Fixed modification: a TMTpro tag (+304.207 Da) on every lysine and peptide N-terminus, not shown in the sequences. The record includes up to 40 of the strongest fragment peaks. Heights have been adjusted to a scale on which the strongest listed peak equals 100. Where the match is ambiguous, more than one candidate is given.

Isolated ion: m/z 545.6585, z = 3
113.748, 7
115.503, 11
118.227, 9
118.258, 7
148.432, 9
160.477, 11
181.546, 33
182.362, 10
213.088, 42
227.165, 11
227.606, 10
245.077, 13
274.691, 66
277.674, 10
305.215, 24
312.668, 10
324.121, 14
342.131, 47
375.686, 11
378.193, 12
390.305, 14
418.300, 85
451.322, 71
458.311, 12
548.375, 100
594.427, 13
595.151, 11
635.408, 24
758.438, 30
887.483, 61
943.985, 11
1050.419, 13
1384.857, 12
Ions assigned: int PD 213.088, int DE 245.077, y(2)^2+ 274.691, cleaved tag 305.215, int PDE-H2O 324.121, int PDE 342.131, a(1) 390.305, b(1) 418.300, y(1) 451.322, y(2) 548.375, y(3) 635.408, b(4) 758.438, b(5) 887.483
Suggested sequence: LQPDELSPK
Reliability: firm
Modifications: only the fixed ones | Calculated monoisotopic mass: 1633.9536 Da | Precursor error: +0.0 ppm | Backbone bonds with an ion: 6 of 8 | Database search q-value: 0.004 | Protein: Receptor-type tyrosine-protein phosphatase N2 (Ptprn2, P80560) | Location: 220-228 | Protein's organism: Mus musculus | Neutral mass: 1633.954 Da

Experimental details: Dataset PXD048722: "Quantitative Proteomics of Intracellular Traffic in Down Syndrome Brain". The specimen is from Mus musculus. Conditions of this sample: strain: Ts65Dn x B6C3F1 offspring; material: cerebral cortex synaptic fraction; extract: Triton-insoluble synaptic fraction. Proteins were proteolysed with trypsin. Spectrometer: Orbitrap Fusion.